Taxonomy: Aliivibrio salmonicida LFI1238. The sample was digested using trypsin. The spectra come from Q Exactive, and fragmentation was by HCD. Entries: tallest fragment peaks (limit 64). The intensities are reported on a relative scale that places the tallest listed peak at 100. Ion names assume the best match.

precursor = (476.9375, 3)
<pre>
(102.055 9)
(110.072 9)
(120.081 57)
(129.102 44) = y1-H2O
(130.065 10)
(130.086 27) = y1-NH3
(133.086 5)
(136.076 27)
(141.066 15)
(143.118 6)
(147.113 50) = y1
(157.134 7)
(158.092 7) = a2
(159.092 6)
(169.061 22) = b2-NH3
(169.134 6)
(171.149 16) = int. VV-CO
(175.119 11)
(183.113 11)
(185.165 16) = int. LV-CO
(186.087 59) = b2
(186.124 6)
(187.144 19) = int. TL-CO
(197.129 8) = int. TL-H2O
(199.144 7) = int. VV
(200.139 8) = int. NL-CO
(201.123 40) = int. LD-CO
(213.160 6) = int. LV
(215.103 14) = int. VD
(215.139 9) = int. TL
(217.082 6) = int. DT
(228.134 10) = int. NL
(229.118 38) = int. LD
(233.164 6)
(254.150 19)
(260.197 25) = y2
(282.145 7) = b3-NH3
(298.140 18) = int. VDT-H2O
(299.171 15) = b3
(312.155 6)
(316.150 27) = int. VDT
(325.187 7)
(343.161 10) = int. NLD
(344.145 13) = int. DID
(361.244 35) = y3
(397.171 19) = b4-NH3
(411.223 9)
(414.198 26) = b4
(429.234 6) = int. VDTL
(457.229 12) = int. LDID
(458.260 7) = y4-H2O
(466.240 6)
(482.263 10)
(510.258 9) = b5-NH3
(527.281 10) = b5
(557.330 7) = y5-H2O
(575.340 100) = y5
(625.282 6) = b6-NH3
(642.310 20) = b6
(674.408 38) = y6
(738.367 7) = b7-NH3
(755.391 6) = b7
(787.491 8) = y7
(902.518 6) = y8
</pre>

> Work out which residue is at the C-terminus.
The residue is lysine (K).

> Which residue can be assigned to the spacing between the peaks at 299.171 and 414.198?
The separation is 115.027, consistent with aspartate (D) at residue mass 115.027.

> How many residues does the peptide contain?
The peptide has 13 residues.

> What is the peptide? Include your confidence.
1. ANLDIDLVVDTLK, probability 0.99

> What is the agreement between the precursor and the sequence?
The calculated m/z is 476.9363, so the error is +2.5 ppm.

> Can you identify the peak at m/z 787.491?
m/z: 787.491 | Ion: y7 | Description: the last 7 residues (LVVDTLK), charge 1+

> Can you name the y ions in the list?
y1, y2, y3, y5, y6, y7 and y8.

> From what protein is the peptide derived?
6-phosphogluconate dehydrogenase, NAD-binding (VSAL_II0284, B6EQR0), residues 198 to 210.